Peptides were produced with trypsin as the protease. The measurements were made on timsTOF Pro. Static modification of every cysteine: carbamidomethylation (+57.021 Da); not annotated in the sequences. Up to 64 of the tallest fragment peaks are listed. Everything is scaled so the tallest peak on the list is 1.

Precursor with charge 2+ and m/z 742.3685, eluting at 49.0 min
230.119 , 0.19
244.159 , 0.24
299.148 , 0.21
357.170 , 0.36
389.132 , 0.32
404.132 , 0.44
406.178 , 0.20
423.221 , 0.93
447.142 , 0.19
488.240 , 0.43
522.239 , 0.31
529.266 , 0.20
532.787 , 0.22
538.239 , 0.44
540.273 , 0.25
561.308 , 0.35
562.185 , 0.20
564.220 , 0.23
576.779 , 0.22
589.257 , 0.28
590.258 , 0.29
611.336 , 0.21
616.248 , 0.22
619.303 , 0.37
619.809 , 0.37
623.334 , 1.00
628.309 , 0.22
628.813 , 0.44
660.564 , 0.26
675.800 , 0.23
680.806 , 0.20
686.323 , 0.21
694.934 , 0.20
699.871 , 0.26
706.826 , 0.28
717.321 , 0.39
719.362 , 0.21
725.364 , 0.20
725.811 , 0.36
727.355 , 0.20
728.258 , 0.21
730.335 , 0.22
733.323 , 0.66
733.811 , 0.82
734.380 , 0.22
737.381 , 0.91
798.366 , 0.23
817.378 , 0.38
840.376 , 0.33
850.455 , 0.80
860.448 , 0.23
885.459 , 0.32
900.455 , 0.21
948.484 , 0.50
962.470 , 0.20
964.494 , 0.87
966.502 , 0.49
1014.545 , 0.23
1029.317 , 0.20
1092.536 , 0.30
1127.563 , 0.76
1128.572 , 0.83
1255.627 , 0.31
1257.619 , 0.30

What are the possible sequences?
VEQYNLNSLFEK
Assignment confidence: high, 99%

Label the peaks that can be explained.
357.170 [b3]; 423.221 [y3]; 619.303 [y10-H2O(2+)]; 619.809 [y10-NH3(2+)]; 623.334 [y5]; 628.309 [y10(2+)]; 719.362 [y6-H2O]; 730.335 [b6-NH3]; 737.381 [y6]; 850.455 [y7]; 964.494 [y8]; 1127.563 [y9]; 1128.572 [y9 iso1]; 1255.627 [y10]

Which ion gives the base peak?
That peak, m/z 623.334, is y5: the last 5 residues (SLFEK), charge 1+.

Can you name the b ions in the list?
b3.

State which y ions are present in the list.
y3, y5, y6, y7, y8, y9 and y10.

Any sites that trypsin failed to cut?
None present.